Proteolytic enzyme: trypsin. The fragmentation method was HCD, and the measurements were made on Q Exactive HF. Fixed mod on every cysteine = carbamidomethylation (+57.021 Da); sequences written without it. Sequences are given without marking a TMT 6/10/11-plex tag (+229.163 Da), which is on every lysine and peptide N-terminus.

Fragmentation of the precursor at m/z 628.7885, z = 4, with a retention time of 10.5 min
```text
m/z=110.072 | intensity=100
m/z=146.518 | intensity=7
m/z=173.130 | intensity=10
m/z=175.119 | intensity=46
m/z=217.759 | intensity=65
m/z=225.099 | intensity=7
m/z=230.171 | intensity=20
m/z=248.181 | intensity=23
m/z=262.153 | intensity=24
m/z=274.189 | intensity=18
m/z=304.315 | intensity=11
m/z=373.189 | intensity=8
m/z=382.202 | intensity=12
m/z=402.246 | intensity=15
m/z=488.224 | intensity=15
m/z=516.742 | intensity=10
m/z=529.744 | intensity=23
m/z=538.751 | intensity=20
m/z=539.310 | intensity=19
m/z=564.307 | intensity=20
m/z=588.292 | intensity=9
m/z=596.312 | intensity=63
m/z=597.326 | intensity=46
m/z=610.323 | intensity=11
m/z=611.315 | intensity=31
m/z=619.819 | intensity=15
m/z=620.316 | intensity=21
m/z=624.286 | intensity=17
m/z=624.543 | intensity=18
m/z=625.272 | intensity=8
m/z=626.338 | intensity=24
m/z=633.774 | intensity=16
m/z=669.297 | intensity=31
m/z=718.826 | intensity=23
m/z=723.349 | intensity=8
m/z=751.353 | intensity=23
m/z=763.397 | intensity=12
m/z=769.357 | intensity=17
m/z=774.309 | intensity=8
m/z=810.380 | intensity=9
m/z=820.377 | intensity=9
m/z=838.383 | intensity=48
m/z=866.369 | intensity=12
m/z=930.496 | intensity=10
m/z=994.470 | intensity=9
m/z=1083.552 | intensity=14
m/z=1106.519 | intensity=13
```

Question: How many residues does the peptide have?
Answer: Residue count: 22.

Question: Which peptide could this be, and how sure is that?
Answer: DSSTMSHTVACGGGGDHSHQVR, 99%

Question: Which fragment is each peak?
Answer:
- immonium H, 110.072
- y1, 175.119
- internal SH, 225.099
- whole tag, 230.171
- y2, 274.189
- y6-H2O(2+), 373.189
- y6(2+), 382.202
- y3, 402.246
- b7(2+), 488.224
- y10-NH3(2+), 516.742
- b8-H2O(2+), 529.744
- b8(2+), 538.751
- y4, 539.310
- b9(2+), 588.292
- b4, 620.316
- parent-H2O(4+), 624.286
- parent-H2O(4+) isotope, 624.543
- y12-NH3(2+), 625.272
- y5, 626.338
- y12(2+), 633.774
- y13(2+), 669.297
- y14(2+), 718.826
- b5, 751.353
- y6, 763.397
- y15(2+), 769.357
- b6-H2O, 820.377
- b6, 838.383
- b16-H2O(2+), 866.369
- y11, 1106.519

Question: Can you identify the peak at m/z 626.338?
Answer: You are looking at y5 at m/z 626.338, which corresponds to the last 5 residues (SHQVR), charge 1+.

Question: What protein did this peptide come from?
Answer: Protein kinase C iota type (Prkci, F1M7Y5), residues 6 to 27.

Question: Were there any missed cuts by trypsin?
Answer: Count: 0.

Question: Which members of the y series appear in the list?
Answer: y1, y2, y3, y4, y5, y6, y11, y12, y13, y14 and y15.